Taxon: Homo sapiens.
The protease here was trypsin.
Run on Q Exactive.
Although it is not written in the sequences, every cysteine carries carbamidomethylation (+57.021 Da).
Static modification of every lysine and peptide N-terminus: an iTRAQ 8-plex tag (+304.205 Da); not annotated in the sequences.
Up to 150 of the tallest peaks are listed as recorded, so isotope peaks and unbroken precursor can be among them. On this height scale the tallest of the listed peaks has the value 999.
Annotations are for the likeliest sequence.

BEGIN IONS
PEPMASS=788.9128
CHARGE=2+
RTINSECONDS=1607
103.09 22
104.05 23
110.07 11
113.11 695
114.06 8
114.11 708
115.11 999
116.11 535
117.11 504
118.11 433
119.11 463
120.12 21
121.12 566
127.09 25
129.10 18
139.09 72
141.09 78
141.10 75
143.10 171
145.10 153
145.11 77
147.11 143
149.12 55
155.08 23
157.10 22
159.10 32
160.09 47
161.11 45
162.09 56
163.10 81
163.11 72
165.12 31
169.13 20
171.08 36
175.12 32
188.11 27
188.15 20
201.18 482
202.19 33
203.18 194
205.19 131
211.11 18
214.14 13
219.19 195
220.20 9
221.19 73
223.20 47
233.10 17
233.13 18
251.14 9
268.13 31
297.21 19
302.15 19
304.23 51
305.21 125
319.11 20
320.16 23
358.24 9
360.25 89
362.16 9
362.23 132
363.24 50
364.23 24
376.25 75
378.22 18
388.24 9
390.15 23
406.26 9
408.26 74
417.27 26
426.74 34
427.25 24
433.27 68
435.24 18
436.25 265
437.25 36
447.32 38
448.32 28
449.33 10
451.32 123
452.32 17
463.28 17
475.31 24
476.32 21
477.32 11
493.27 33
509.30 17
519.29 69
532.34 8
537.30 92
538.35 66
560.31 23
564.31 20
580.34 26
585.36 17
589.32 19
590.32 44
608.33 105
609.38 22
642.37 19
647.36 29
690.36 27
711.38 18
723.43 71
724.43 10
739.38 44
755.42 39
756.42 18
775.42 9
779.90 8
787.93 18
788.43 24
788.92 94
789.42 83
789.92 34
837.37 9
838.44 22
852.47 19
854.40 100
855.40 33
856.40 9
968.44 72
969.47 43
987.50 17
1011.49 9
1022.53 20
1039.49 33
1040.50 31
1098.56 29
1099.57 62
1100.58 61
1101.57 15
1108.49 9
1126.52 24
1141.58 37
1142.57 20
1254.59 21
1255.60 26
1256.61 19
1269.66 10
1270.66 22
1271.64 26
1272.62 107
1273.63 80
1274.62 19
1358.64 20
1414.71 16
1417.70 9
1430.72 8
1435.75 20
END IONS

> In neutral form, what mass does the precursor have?
Subtract 1.00728 from the m/z and multiply the result by 2: 1575.811 Da.

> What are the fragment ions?
y1 at 451.32; y2 at 538.35; y3 at 609.38; y4 at 723.43; y5 at 838.44; y6 at 969.47; y8 at 1141.58; b1 at 436.25; b2 at 537.30; b3 at 608.33; b4 at 739.38; b5 at 854.40; b6 at 968.44; b7 at 1039.49; b8 at 1126.52; y7-18 at 1022.53; b2-18 at 519.29; b3-18 at 590.32; b8-18 at 1108.49; a1 at 408.26; a2 at 509.30; a3 at 580.34; a7 at 1011.49; precursor-18^2 at 779.90; precursor^2 at 788.92; Imm-M at 104.05; intact tag at 305.21; reporter at 113.11; reporter at 114.11; reporter at 115.11; reporter at 116.11; reporter at 117.11; reporter at 118.11; reporter at 119.11; reporter at 120.12; reporter at 121.12; b1 13C at 437.25; y1 13C at 452.32; precursor^2 13C at 789.42; precursor^2 13C2 at 789.92; b5 13C at 855.40; b7 13C at 1040.50

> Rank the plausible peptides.
MTAMDNASK - 0.99